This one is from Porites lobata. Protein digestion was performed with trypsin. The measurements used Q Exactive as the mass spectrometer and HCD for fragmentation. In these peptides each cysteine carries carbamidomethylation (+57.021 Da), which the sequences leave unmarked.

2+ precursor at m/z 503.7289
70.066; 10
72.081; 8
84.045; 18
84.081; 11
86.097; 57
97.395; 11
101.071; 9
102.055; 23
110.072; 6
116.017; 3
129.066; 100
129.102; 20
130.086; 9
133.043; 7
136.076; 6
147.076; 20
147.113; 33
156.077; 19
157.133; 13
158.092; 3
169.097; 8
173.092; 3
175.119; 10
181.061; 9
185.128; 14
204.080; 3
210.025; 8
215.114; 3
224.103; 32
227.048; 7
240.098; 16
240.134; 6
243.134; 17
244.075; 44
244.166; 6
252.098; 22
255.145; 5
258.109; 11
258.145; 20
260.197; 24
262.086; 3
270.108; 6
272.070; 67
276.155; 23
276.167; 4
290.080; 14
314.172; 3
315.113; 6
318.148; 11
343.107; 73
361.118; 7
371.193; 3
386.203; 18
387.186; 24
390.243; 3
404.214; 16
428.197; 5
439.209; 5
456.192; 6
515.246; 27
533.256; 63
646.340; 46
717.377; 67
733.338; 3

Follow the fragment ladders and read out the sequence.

Precursor (2+) at m/z 503.7289: neutral mass 1005.443 Da.

In the y series, reading runs from the C-terminus and begins at water plus a proton (19.018):
y1 147.113: +128.095 = K
y2 276.155: +129.042 = E
y3 404.214: +128.059 = Q
y4 533.256: +129.042 = E
y5 646.340: +113.084 = L/I
y6 717.377: +71.037 = A
End of the y ladder to MH+: 289.07 = possibly C(+57.02) + E

b ladder, read from the N-terminal end, beginning with a proton (1.007):
b2 290.080: +289.073 = possibly C(+57.02) + E
b3 361.118: +71.038 = A

From these steps alone: [289.073]ALEQEK. Mass does not tell L from I, so L stands for either.

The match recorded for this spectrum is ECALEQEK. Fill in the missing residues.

289.073 = EC(cam) (calculated 289.073)
Calculated mass 1005.444 Da; observed 1005.443 Da.

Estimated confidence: 99%
Labelled peaks: 84.045 (imm E-H2O), 84.081 (imm K-NH3), 86.097 (imm L/I), 101.071 (imm Q), 102.055 (a1), 129.102 (y1-H2O), 130.086 (y1-NH3), 133.043 (imm C(cam)), 147.113 (y1), 157.133 (internal AL-CO), 185.128 (internal AL), 240.098 (internal EQ-H2O), 243.134 (internal LE), 258.109 (internal EQ), 258.145 (y2-H2O), 262.086 (a2), 272.070 (b2-H2O), 276.155 (y2), 290.080 (b2), 314.172 (internal ALE), 343.107 (b3-H2O), 361.118 (b3), 371.193 (internal LEQ), 386.203 (y3-H2O), 387.186 (y3-NH3), 404.214 (y3), 439.209 (y7++), 456.192 (b4-H2O), 515.246 (y4-H2O), 533.256 (y4), 646.340 (y5), 717.377 (y6)